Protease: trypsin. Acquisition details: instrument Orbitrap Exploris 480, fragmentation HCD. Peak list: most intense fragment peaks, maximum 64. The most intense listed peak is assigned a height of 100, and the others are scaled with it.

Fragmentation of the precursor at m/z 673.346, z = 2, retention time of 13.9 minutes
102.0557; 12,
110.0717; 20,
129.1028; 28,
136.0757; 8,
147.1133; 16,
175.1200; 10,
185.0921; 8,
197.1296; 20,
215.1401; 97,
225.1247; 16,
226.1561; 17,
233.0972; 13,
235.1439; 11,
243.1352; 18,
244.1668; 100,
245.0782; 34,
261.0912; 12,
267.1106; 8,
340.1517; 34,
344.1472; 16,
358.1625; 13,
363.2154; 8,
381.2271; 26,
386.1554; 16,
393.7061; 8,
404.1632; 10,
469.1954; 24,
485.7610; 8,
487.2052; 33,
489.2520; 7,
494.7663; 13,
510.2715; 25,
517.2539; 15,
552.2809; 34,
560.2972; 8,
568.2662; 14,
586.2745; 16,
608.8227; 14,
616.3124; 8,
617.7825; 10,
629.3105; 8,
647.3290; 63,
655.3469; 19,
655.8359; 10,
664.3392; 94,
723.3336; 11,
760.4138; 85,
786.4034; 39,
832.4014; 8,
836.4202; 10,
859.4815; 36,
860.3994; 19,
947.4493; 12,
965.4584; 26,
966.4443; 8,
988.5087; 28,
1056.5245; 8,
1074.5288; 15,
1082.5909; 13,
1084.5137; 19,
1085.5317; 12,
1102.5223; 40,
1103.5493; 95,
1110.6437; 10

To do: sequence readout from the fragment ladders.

The precursor has m/z 673.346 and charge 2+, which gives a neutral mass of 1344.677 Da.

The y ladder begins at 19.018 (water plus a proton) and is read from the C-terminus:
y1 147.1133: +128.0955 = K
y2 244.1668: +97.0535 = P
y3 381.2271: +137.0603 = H
y4 510.2715: +129.0444 = E
y5 647.3290: +137.0575 = H
y6 760.4138: +113.0848 = L/I
y7 859.4815: +99.0677 = V
y9 1103.5493: +244.0678 = maybe D + E; order not shown
MH+ - last y ion: 242.14 = maybe E + L/I, or K + N; order not shown

With a proton (1.007) as the starting point, the b ladder from the N-terminus reads:
b2 243.1352: +242.1279 = maybe E + L/I, or K + N; order not shown
b3 358.1625: +115.0273 = D
b4 487.2052: +129.0427 = E
b5 586.2745: +99.0693 = V
b7 836.4202: +250.1457 = maybe H + L/I; order not shown
b8 965.4584: +129.0382 = E
b9 1102.5223: +137.0639 = H
From the last b ion to the whole peptide (MH+ - H2O): 225.15 = maybe K + P; order not shown

The steps fix [242.1279]DEVLHEHPK, where a mass stands for residues that they leave open. Any L could be I.

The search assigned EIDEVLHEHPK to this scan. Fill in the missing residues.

The gap of 242.1279 is EI, calculated 242.127.
Total: 1344.667 Da calculated, 1344.677 Da from the precursor.

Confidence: secure, 99%
Annotation:
147.1133,y1
244.1668,y2
381.2271,y3
510.2715,y4
647.3290,y5
760.4138,y6
859.4815,y7
494.7663,y8(2+)
1103.5493,y9
552.2809,y9(2+)
608.8227,y10(2+)
243.1352,b2
358.1625,b3
487.2052,b4
586.2745,b5
836.4202,b7
965.4584,b8
1102.5223,b9
129.1028,y1-H2O
226.1561,y2-H2O
363.2154,y3-H2O
485.7610,y8-H2O(2+)
225.1247,b2-H2O
340.1517,b3-H2O
469.1954,b4-H2O
568.2662,b5-H2O
947.4493,b8-H2O
1084.5137,b9-H2O
102.0557,a1
215.1401,a2
1074.5288,a9
664.3392,parent-H2O(2+)
245.0782,internal DE
267.1106,internal HE
344.1472,internal DEV
517.2539,internal LHEH
110.0717,immonium H